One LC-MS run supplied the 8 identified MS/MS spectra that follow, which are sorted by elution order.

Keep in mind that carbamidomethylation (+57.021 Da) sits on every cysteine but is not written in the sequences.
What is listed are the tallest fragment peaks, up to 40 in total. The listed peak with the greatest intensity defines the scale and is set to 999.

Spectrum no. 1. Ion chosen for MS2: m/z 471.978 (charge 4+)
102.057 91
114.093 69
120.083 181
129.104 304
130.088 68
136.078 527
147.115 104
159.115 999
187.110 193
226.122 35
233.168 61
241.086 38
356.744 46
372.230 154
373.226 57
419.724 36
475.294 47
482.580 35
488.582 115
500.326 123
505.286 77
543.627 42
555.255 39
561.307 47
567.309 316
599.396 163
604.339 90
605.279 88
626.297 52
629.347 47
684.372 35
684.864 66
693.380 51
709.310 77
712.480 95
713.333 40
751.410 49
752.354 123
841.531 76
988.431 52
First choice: EEYPREDGASFEEAKK (90%)
Share of listed intensity explained: 35%
Ions assigned: 147.12 = y(1)+; 475.29 = y(4)+; 604.34 = y(5)+; 751.41 = y(6)+; 419.72 = y(7)++; 488.58 = y(13)+++; 129.10 = y(1)-H2O+; 130.09 = y(1)-NH3+; 241.09 = b(2)-H2O+; 102.06 = a(1)+; 626.30 = int(PREDGA); 120.08 = F immonium; 136.08 = Y immonium
Probably co-isolated: SVADKQEDTAEIVKGPAK (4+, m/z 472.26): 187.11 = b(2)+; 372.23 = y(4)+; 500.33 = y(5)+; 599.40 = y(6)+; 712.48 = y(7)+; 841.53 = y(8)+

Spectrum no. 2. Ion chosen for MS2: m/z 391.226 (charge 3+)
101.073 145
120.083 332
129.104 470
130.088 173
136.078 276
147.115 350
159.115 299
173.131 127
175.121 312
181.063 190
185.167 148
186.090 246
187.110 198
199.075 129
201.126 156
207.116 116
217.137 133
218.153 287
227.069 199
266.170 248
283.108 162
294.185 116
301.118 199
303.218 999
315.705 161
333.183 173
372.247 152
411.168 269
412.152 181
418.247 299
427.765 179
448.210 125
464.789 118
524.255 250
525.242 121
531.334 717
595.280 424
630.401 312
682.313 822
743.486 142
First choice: QDGQLVLDKR (99%)
Share of listed intensity explained: 52%
Ions assigned: 175.12 = y(1)+; 303.22 = y(2)+; 418.25 = y(3)+; 531.33 = y(4)+; 266.17 = y(4)++; 630.40 = y(5)+; 315.71 = y(5)++; 743.49 = y(6)+; 372.25 = y(6)++; 464.79 = y(8)++; 301.12 = b(3)+; 427.77 = y(7)-NH3++; 227.07 = b(2)-NH3+; 283.11 = b(3)-H2O+; 411.17 = b(4)-H2O+; 412.15 = b(4)-NH3+; 524.26 = b(5)-H2O+; 525.24 = b(5)-NH3+; 101.07 = a(1)+; 186.09 = int(GQ)

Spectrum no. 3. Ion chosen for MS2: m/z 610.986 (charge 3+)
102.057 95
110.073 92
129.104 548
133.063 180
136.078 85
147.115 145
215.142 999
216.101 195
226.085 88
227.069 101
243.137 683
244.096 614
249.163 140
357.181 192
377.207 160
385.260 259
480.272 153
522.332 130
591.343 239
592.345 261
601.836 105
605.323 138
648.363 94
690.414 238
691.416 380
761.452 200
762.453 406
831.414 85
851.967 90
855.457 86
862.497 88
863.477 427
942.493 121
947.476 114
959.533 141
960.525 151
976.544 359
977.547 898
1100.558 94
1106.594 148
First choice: KMTELQGTSGFEHPIR (90%)
Share of listed intensity explained: 9%
Ions assigned: 385.26 = y(3)+; 855.46 = y(7)+; 942.49 = y(8)+; 1100.56 = y(10)+; 357.18 = b(6)-H2O++; 110.07 = H immonium

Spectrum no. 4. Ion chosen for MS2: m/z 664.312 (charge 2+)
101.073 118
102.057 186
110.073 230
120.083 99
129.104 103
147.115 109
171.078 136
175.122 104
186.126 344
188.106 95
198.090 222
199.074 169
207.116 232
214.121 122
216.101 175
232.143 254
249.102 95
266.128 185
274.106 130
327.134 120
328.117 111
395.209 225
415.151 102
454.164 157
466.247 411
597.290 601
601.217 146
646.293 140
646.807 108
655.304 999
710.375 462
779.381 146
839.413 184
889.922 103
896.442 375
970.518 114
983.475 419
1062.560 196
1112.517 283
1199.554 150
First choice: QSESGEIMAYGR (99%)
Share of listed intensity explained: 70%
Ions assigned: 175.12 = y(1)+; 232.14 = y(2)+; 395.21 = y(3)+; 466.25 = y(4)+; 597.29 = y(5)+; 710.38 = y(6)+; 839.41 = y(7)+; 896.44 = y(8)+; 983.48 = y(9)+; 1112.52 = y(10)+; 1199.55 = y(11)+; 216.10 = b(2)+; 198.09 = b(2)-H2O+; 199.07 = b(2)-NH3+; 327.13 = b(3)-H2O+; 328.12 = b(3)-NH3+; 415.15 = b(4)-NH3+; 601.22 = b(6)-NH3+; 101.07 = a(1)+; 188.11 = a(2)+; 655.30 = p-H2O++; 274.11 = int(ESG); 102.06 = E immonium

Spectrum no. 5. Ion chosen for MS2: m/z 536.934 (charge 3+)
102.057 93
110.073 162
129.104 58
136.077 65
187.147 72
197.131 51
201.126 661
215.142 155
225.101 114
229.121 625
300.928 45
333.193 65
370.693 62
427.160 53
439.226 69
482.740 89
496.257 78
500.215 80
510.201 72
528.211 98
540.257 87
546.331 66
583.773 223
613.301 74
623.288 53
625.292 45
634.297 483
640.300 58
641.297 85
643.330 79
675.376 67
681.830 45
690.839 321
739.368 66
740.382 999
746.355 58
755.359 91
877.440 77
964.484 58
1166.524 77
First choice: VEITSDSHPFYTGR (99%)
Share of listed intensity explained: 86%
Ions assigned: 333.19 = y(3)+; 496.26 = y(4)+; 643.33 = y(5)+; 740.38 = y(6)+; 370.69 = y(6)++; 877.44 = y(7)+; 439.23 = y(7)++; 964.48 = y(8)+; 482.74 = y(8)++; 540.26 = y(9)++; 1166.52 = y(10)+; 583.77 = y(10)++; 634.30 = y(11)++; 690.84 = y(12)++; 755.36 = y(13)++; 229.12 = b(2)+; 625.29 = y(11)-H2O++; 681.83 = y(12)-H2O++; 746.36 = y(13)-H2O++; 201.13 = a(2)+; 187.15 = int(IT-CO); 197.13 = int(IT-H2O); 215.14 = int(IT); 225.10 = int(SH); 427.16 = int(SDSH); 102.06 = E immonium; 110.07 = H immonium; 136.08 = Y immonium

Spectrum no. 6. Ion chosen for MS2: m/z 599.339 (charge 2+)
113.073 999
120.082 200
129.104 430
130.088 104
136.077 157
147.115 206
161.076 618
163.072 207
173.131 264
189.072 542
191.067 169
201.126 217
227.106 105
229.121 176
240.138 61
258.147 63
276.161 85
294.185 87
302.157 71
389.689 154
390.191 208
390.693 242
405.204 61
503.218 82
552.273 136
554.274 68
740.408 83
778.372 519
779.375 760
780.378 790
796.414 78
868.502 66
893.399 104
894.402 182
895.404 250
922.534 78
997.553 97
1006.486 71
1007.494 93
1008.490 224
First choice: SLEKDAIFFK (90%)
Share of listed intensity explained: 19%
Ions assigned: 147.12 = y(1)+; 294.19 = y(2)+; 740.41 = y(6)+; 868.50 = y(7)+; 997.55 = y(8)+; 201.13 = b(2)+; 129.10 = y(1)-H2O+; 130.09 = y(1)-NH3+; 173.13 = a(2)+; 120.08 = F immonium
Probably co-isolated: GMLDPEFEEK (2+, m/z 597.78): 189.07 = b(2)+; 276.16 = y(2)+; 302.16 = b(3)+; 405.20 = y(3)+; 552.27 = y(4)+; 778.37 = y(6)+; 893.40 = y(7)+; 1006.49 = y(8)+

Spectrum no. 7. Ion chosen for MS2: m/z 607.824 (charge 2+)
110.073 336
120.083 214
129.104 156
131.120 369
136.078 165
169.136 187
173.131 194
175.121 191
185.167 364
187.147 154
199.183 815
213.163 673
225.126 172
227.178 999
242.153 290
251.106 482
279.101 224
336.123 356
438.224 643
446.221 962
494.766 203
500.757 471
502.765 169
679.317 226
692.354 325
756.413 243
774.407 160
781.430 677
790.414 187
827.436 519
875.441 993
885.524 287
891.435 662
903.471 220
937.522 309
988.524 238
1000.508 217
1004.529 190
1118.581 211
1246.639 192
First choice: LTPEELIEDR (90%)
Share of listed intensity explained: 8%
Ions assigned: 175.12 = y(1)+; 774.41 = y(6)+; 1000.51 = y(8)+; 500.76 = y(8)++; 187.15 = a(2)+

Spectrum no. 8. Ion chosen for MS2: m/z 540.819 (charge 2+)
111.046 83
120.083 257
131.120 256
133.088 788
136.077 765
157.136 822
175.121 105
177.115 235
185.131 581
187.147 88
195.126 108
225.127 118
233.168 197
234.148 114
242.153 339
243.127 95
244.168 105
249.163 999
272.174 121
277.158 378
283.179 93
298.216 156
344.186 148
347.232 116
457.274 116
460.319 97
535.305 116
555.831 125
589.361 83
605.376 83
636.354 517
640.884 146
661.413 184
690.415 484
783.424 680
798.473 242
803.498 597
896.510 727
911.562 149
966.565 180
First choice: AILFTNVFR (99%)
Share of listed intensity explained: 34%
Ions assigned: 175.12 = y(1)+; 535.31 = y(4)+; 636.35 = y(5)+; 783.42 = y(6)+; 896.51 = y(7)+; 185.13 = b(2)+; 298.22 = b(3)+; 157.14 = a(2)+; 120.08 = F immonium
Probably co-isolated: LYLTELLSK (2+, m/z 540.33): 234.15 = y(2)+; 277.16 = b(2)+; 347.23 = y(3)+; 460.32 = y(4)+; 589.36 = y(5)+; 690.42 = y(6)+; 803.50 = y(7)+; 966.57 = y(8)+

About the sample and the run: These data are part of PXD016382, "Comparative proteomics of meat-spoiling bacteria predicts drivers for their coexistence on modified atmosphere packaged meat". The enzyme used for digestion was trypsin. Instrument and fragmentation method: Q Exactive HF-X, HCD.